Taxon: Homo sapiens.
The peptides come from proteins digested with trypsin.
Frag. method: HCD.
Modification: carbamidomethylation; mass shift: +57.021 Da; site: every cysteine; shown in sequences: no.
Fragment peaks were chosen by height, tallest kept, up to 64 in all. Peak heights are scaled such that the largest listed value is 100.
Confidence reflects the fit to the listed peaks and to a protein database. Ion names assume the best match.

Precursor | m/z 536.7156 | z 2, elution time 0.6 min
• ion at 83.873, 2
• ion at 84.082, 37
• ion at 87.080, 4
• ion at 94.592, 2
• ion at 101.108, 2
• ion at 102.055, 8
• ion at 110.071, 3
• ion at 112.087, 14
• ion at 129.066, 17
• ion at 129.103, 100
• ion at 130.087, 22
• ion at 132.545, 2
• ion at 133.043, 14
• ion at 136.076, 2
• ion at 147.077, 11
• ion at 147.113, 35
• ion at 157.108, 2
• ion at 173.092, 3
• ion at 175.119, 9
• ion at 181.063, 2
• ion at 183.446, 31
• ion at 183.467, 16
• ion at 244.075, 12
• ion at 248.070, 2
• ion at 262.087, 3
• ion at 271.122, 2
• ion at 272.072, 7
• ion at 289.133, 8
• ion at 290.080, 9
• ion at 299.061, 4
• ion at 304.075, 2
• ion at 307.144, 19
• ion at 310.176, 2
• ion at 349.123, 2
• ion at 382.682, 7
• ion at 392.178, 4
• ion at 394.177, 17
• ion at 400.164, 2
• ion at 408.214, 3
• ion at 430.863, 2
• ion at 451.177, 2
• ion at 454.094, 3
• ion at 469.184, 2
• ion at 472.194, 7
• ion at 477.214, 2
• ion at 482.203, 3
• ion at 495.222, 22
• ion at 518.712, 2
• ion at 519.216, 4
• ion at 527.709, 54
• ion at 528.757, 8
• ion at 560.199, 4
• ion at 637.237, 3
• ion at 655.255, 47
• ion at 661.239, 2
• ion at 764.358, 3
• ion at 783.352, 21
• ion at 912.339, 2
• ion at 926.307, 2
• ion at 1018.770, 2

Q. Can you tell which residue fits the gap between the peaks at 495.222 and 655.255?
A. Spacing 160.033 -> cysteine (C) with carbamidomethylation, residue mass 160.031.

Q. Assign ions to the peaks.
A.
| m/z | ion |
|---|---|
| 84.08 | K-NH3 immonium |
| 101.11 | K immonium |
| 102.06 | a1+ |
| 129.10 | y1-H2O+ |
| 130.09 | y1-NH3+ |
| 133.04 | C(cam) immonium |
| 147.11 | y1+ |
| 248.07 | int. SC |
| 262.09 | a2+ |
| 272.07 | b2-H2O+ |
| 289.13 | y2-H2O+ |
| 290.08 | b2+ |
| 307.14 | y2+ |
| 392.18 | y6++ |
| 394.18 | y3+ |
| 400.16 | b3-H2O+ |
| 472.19 | y7++ |
| 477.21 | y4-H2O+ |
| 495.22 | y4+ |
| 527.71 | prec-H2O++ |
| 560.20 | b4-H2O+ |
| 637.24 | y5-H2O+ |
| 655.26 | y5+ |
| 661.24 | b5-H2O+ |
| 783.35 | y6+ |
| 926.31 | b7+ |

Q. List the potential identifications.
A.
1. ECKCTSCK - 99%

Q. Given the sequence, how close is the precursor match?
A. Error +1.8 ppm vs. calculated m/z 536.7146.

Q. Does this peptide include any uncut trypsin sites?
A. It contains 1, located after K3.